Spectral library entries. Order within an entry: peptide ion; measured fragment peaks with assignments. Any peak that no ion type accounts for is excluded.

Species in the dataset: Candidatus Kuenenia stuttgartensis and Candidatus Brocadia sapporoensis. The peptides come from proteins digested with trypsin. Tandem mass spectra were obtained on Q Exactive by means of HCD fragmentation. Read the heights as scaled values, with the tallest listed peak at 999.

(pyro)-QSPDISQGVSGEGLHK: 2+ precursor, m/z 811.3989
129.10 331 y1-H2O
130.09 105 y1-NH3
147.11 126 y1
159.11 200 internal-VS-CO
169.10 46 internal-VS-H2O
185.09 50 internal-SP
187.11 90 internal-VS
201.12 86 internal-IS
213.09 999 internal-PD
216.10 80 internal-SQ
256.09 54 internal-SGE-H2O
266.16 117 y2-H2O
273.12 75 internal-SQG
274.10 47 internal-SGE
278.11 68 b3-H2O
284.17 230 y2
296.13 98 b3
326.17 77 internal-PDI
411.15 598 b4
413.20 90 internal-SPDI
454.28 175 y4
496.24 229 a5
524.24 131 b5
593.27 48 b6-H2O
611.27 114 b6
640.34 135 y6
709.37 80 y7-H2O
727.37 369 y7
796.36 87 b8
826.44 71 y8
865.46 48 y9-H2O
883.47 445 y9
994.50 132 y10-NH3
1011.52 53 y10
1080.55 88 y11-H2O
1098.56 437 y11
How sure: 0.99

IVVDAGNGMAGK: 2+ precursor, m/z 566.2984
84.08 322 imm(K-NH3)
86.10 999 imm(L/I)
87.06 35 imm(N)
88.04 28 imm(D)
104.05 33 imm(M)
129.10 373 y1-H2O
130.09 81 y1-NH3
147.11 159 y1
185.17 404 a2
186.13 36 y2-H2O
204.14 30 y2
213.16 177 b2
258.15 36 y3-NH3
275.17 47 y3
463.24 34 y5
634.30 39 y7
705.34 68 y8
820.36 62 y9
919.42 68 y10
How sure: 0.99

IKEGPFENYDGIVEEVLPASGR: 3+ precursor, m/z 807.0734
120.08 105 imm(F)
136.08 154 imm(Y)
141.10 36 internal-PA-CO
143.12 52 internal-GI-CO
155.08 29 internal-GP
158.09 38 y1-NH3
169.10 59 internal-PA
171.11 40 internal-GI
175.12 109 y1
201.12 123 internal-VE-CO
229.12 149 internal-VE
241.08 37 internal-EE-H2O
242.19 37 b2
244.13 58 y5^2+
250.12 41 internal-NY-CO
256.13 45 internal-PAS
259.09 75 internal-EE
278.11 34 internal-NY
286.14 39 internal-DGI
302.14 37 y3-NH3
319.17 44 y3
336.12 23 internal-YDG
340.15 36 internal-VEE-H2O
358.16 121 internal-VEE
390.21 68 y4
470.23 96 y5-NH3
487.26 999 y5
583.32 26 y6-NH3
600.35 378 y6
699.41 269 y7
810.44 37 y8-H2O
828.46 228 y8
939.49 42 y9-H2O
957.50 298 y9
1056.57 164 y10
1193.54 34 b10
1250.57 96 b11
1335.66 24 a12
1363.65 99 b12
How sure: 0.99

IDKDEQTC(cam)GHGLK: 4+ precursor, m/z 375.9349
110.07 245 imm(H)
129.10 999 y1-H2O
130.09 237 y1-NH3
133.04 86 imm(C(cam))
147.11 294 y1
201.12 63 a2
242.19 40 y2-H2O
252.11 45 internal-GHG
260.20 44 y2
317.22 151 y3
359.16 61 internal-DKD
442.21 62 y8-NH3^2+
454.28 56 y4
488.20 46 internal-DKDE
511.30 137 y5
671.33 123 y6
772.38 83 y7
883.41 38 y8-NH3
How sure: 0.99